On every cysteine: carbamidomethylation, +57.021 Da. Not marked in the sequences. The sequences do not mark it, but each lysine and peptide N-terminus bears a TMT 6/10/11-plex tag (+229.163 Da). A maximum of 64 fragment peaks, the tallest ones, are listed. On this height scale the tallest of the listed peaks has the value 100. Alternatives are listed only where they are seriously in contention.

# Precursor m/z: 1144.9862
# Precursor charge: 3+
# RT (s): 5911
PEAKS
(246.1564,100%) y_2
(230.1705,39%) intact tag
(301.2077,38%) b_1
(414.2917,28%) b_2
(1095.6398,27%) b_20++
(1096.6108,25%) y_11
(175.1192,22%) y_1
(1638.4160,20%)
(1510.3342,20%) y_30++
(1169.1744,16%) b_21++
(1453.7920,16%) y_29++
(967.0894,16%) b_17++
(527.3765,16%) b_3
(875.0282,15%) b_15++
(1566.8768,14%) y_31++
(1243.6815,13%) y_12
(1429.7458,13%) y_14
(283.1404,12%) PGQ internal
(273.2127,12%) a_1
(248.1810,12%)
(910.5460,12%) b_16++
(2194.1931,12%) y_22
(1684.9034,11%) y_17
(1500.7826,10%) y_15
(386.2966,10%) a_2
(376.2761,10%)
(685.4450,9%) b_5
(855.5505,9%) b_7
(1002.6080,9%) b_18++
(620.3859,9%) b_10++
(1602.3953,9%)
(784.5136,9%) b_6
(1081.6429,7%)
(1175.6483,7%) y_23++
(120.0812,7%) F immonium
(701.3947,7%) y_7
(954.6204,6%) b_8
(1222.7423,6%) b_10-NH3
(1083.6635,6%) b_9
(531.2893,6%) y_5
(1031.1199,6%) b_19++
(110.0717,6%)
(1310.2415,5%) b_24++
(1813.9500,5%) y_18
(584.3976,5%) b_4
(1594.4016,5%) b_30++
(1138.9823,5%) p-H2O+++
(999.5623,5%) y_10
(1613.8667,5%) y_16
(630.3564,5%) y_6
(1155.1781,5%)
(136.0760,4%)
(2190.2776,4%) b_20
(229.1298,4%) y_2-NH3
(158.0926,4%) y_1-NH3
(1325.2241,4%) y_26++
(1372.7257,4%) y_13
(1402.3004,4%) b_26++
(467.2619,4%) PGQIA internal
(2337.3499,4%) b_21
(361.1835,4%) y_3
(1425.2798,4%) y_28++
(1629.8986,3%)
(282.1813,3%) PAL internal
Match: AILGTVAVERPALVEALAGEFPGQIAVGIDAR 99%
PTMs: only the fixed ones
Elemental formula: C152[13C]4H259N40[15N]O45
Calculated monoisotopic mass: 3431.9343 Da
Bond coverage: 26 of 31
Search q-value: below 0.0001
Protein: 1-(5-phosphoribosyl)-5-[(5-phosphoribosylamino)methylideneamino] imidazole-4-carboxamide isomerase (hisA, Q8GJM0)
Location: 100-131
Taxon: Synechococcus elongatus
Residues the ladder does not order: P11-V14, G23-Q24, G28-I29

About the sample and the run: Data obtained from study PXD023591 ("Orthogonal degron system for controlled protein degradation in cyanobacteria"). Material from Synechococcus elongatus PCC 7942 = FACHB-805 was analysed. Sample details: strain: PCC 7942; method: TMT labelling, nanoLC-MS/MS Q Exactive HF-X, HCD DDA; mixed conditions: uninduced, 2 h induced, 4 h induced degron system (3 replicates each). Protease for the digest: trypsin.